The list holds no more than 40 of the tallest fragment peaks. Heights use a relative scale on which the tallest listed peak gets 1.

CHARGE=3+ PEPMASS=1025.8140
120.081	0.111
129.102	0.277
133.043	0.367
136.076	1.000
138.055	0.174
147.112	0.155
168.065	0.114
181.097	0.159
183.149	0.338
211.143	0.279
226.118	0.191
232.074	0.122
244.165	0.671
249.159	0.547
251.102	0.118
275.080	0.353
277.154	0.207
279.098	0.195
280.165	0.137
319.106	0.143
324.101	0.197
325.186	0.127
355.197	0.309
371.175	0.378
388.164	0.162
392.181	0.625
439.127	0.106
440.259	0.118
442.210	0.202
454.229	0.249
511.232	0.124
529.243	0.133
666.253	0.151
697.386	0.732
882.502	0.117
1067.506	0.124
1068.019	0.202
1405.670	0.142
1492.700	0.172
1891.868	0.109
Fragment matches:
y1 +K: 147.112
y2 +P: 244.165
y6: 697.386
y8 +GK: 882.502
y12: 1405.670
y13 +S: 1492.700
y19++: 1067.506
b2 +LY: 277.154
b3 +D: 392.181
y1-H2O: 129.102
y3-H2O: 355.197
a2: 249.159
int(IP-CO): 183.149
int(IP): 211.143
int(PQ): 226.118
int(C(cam)A): 232.074
int(YD-CO): 251.102
int(C(cam)N): 275.080
int(YD): 279.098
int(C(cam)AS): 319.106
int(YC(cam)): 324.101
int(NIP): 325.186
int(PLC(cam)): 371.175
int(C(cam)NI): 388.164
int(DYC(cam)): 439.127
int(PLC(cam)A): 442.210
int(PQVE): 454.229
int(PLC(cam)AS): 529.243
Imm-F: 120.081
Imm-C(cam): 133.043
Imm-Y: 136.076
Suggested sequence: LYDYC(cam)NIPLC(cam)ASLSSFEC(cam)GKPQVEPK - 90%
Mods: carbamidomethylation on C5, carbamidomethylation on C10 and carbamidomethylation on C18
Theoretical neutral mass: 3074.4188 Da
Error: +0.5 ppm
Share of listed intensity explained: 87%
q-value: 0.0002
Measured neutral mass: 3074.420 Da
Residues the ladder does not order: L1-Y2, Y4-I7, P8-L13, S15-C18, G19-K20, P21-E24

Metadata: Sample: Rattus norvegicus. Sample conditions: method: nanoLC-MS/MS, data-dependent acquisition, label-free. Protein cleavage by trypsin.